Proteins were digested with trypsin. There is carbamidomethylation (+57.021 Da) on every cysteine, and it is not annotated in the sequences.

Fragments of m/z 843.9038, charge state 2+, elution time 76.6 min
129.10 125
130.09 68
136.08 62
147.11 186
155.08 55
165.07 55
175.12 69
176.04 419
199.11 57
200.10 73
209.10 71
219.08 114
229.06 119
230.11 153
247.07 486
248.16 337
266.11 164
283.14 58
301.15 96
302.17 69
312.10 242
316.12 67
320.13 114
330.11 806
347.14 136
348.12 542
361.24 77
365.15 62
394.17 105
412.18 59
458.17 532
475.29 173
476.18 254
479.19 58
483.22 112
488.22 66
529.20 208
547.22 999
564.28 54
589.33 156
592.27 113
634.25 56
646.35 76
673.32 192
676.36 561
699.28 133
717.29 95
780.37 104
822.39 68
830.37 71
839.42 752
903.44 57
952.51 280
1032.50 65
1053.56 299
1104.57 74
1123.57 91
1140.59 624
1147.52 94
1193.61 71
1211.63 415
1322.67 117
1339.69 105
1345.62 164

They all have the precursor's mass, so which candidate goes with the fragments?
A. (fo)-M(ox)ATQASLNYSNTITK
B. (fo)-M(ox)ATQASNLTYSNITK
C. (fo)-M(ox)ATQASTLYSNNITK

C: (fo)-M(ox)ATQASTLYSNNITK. Per candidate, the matched b and y ions number 13 for A, 14 for B and 18 for C.

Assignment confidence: 90%
Assignments:
147.11,y1
248.16,y2
361.24,y3
475.29,y4
589.33,y5
676.36,y6
839.42,y7
952.51,y8
1053.56,y9
1140.59,y10
1211.63,y11
1339.69,y12
176.04,b1
247.07,b2
348.12,b3
476.18,b4
547.22,b5
634.25,b6
129.10,y1-H2O
130.09,y1-NH3
1123.57,y10-NH3
1193.61,y11-H2O
1322.67,y12-NH3
229.06,b2-H2O
330.11,b3-H2O
412.18,b4-CH4SO
458.17,b4-H2O
529.20,b5-H2O
717.29,b7-H2O
830.37,b8-H2O
219.08,a2
320.13,a3
200.10,internal QA
230.11,internal TQ
283.14,internal ATQ-H2O
301.15,internal ATQ
302.17,internal STL
316.12,internal SNN
347.14,internal YSN-H2O
365.15,internal YSN
479.19,internal YSNN
136.08,immonium Y